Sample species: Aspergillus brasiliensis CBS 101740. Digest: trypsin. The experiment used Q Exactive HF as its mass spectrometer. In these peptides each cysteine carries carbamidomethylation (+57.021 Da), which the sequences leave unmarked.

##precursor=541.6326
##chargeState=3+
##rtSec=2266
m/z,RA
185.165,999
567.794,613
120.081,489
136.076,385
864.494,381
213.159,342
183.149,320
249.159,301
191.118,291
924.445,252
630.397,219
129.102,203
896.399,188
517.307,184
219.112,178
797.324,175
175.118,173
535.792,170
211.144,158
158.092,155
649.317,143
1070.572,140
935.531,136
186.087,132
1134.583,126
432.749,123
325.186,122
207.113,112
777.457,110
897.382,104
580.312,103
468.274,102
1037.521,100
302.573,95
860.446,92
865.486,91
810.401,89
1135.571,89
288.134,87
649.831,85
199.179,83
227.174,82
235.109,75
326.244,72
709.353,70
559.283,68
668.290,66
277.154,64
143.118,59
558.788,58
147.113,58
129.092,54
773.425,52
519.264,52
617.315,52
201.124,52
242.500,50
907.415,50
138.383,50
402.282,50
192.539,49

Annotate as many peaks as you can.
147.113 [y1 +K], 580.312 [y5], 709.353 [y6 +E], 810.401 [y7 +T], 924.445 [y8 +N], 1037.521 [y9 +L], 519.264 [y9++], 1134.583 [y10 +P], 567.794 [y10++], 213.159 [b2 +VI], 326.244 [b3 +L], 129.102 [y1-H2O], 860.446 [y8-CH4SO], 907.415 [y8-NH3], 535.792 [y10-CH4SO++], 558.788 [y10-H2O++], 559.283 [y10-NH3++], 185.165 [a2], 325.186 [internal PLN], 136.076 [imm. Y]

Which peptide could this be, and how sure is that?
VILYPLNTESAM[Oxidation]KK [high, 99%]
Further peaks fit a co-eluting peptide: FASFIDKVR [z=2] - 175.118 [y1], 219.112 [b2], 402.282 [y3], 517.307 [y4], 777.457 [y6], 864.494 [y7], 935.531 [y8]